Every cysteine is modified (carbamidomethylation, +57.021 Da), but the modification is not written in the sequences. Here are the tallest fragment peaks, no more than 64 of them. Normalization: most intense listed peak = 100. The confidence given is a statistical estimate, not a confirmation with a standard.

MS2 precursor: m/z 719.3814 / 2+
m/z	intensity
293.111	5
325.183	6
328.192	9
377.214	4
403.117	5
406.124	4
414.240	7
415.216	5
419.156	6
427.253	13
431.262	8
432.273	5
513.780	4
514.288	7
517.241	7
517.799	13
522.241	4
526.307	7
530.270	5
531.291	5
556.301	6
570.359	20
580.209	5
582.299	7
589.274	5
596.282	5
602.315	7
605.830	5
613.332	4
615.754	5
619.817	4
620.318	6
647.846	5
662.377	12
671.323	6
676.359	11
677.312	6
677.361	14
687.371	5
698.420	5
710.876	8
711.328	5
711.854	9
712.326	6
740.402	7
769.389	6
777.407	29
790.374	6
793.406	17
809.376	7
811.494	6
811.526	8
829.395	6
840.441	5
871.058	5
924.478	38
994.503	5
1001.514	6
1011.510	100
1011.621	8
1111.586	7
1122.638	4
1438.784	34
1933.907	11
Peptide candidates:
1) VDLVSFTGSTQVGK, 90%
Modified residues: none; Elemental formula: C63H104N16O22; Precursor error: -2.0 ppm; Matched intensity: 40%; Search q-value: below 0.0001; Protein: Alpha-aminoadipic semialdehyde dehydrogenase (ALDH7A1, A0A673WL53); Observed mass: 1436.748 Da
Annotated peaks: 431.262: y_4; 676.359: y_7; 777.407: y_8; 924.478: y_9; 1011.510: y_10; 328.192: b_3; 427.253: b_4; 514.288: b_5; 414.240: y_4-NH3; 602.315: y_6-NH3; 994.503: y_10-NH3; 710.876: precursor-NH3++; 415.216: DLVS internal

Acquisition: Digestion enzyme: trypsin. The instrument in this experiment was timsTOF Pro.